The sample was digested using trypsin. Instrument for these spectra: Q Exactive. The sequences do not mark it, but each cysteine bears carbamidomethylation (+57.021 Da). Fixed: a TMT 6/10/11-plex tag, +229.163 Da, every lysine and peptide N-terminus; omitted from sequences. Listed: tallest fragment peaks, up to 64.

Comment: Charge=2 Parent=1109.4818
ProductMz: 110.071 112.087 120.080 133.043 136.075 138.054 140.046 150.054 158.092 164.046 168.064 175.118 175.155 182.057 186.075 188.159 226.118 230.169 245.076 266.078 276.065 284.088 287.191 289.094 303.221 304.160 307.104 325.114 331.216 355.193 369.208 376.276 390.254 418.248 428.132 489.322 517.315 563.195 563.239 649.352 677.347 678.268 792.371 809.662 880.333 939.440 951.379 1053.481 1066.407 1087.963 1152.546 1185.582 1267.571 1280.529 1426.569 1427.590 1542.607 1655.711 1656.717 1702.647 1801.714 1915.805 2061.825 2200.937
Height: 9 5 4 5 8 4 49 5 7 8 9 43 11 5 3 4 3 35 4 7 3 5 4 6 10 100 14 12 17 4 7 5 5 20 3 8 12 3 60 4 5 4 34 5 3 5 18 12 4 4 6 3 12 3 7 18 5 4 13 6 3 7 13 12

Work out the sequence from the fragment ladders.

The uncharged mass of the precursor at m/z 1109.4818 (2+) is 2216.949 Da.

y ladder, starting at 19.018 for water plus a proton, read from the C-terminus:
y1 175.118: +156.100 = R
y2 304.160: +129.042 = E
y(n) 563.239: +259.079 = a gap that this step does not resolve
y(n) 678.268: +115.029 = D
y(n) 951.379: +273.111 = a gap that fits C(+57.02) + L/I, or S + W (order open)
y(n) 1066.407: +115.028 = D
y(n) 1426.569: +360.162 = a gap that this step does not resolve
Beyond the last y ion, up to the whole peptide (MH+): 791.39 = a gap that this step does not resolve

b series read N-terminus first; origin at a proton (1.007):
b1 331.216: +330.209 = T with the terminal +229.16
b2 418.248: +87.032 = S
b3 517.315: +99.067 = V
b4 677.347: +160.032 = C(+57.02)
b5 792.371: +115.024 = D
b6 939.440: +147.069 = F
b7 1053.481: +114.041 = N
b8 1152.546: +99.065 = V
b9 1267.571: +115.025 = D
b10 1427.590: +160.019 = C(+57.02)
b12 1655.711: +228.121 = a gap that fits D + L/I, or E + V (order open)

Between the cleavages of b 1427.590 and y 678.268, by the precursor mass: 113.11 = L/I

From these steps alone: TSVCDFNVDCLD<gap 259.079>ER. Read L as L or I.

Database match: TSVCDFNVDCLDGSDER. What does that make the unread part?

- GSD: calculated 259.080, observed 259.079
The whole peptide comes to 2216.952 Da, against 2216.949 measured.

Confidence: 99%
Identified fragments:
304.160  y2
563.239  y5
175.118  y1
230.169  tag ion
792.371  b5
418.248  b2
951.379  y8
1427.590  b10
331.216  b1
1053.481  b7
517.315  b3
1267.571  b9
303.221  a1
489.322  a3
1426.569  y12
158.092  y1-NH3
1152.546  b8
390.254  a2
939.440  b6
133.043  immonium C(cam)
112.087  immonium R-NH3
677.347  b4
1655.711  b12
1066.407  y9
649.352  a4
120.080  immonium F
245.076  internal DE
678.268  y6
276.065  internal CD